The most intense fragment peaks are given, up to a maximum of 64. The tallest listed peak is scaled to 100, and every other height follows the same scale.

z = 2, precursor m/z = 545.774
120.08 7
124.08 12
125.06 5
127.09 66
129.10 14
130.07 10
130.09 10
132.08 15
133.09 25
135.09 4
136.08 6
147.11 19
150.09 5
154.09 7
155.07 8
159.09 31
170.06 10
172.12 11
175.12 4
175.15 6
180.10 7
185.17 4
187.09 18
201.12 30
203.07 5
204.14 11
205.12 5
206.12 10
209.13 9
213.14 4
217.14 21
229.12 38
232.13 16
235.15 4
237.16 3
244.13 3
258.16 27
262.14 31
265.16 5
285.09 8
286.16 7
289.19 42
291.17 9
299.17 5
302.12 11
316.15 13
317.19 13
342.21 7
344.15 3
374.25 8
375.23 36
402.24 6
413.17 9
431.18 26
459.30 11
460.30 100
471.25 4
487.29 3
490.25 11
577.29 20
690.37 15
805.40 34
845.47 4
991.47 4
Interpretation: VWDLSDIDK
Confidence in the match: high
Modifications: none; Bond coverage: 6 of 8; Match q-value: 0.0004; Measured neutral mass: 1089.533 Da
Matched peaks: 129.10 = y(1)-H2O; 130.09 = y(1)-NH3; 147.11 = y(1); 159.09 = imm W; 244.13 = y(2)-H2O; 258.16 = a(2); 262.14 = y(2); 286.16 = b(2); 316.15 = internal DLS; 344.15 = internal DID; 431.18 = internal DLSD; 490.25 = y(4); 577.29 = y(5); 690.37 = y(6); 805.40 = y(7)

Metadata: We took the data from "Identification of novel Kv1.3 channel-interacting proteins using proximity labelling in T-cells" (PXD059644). Sample: Homo sapiens. Digestion was done with trypsin. MS instrument: Q Exactive. Processing: isotope clusters collapsed and converted to charge 1; other peaks left as measured.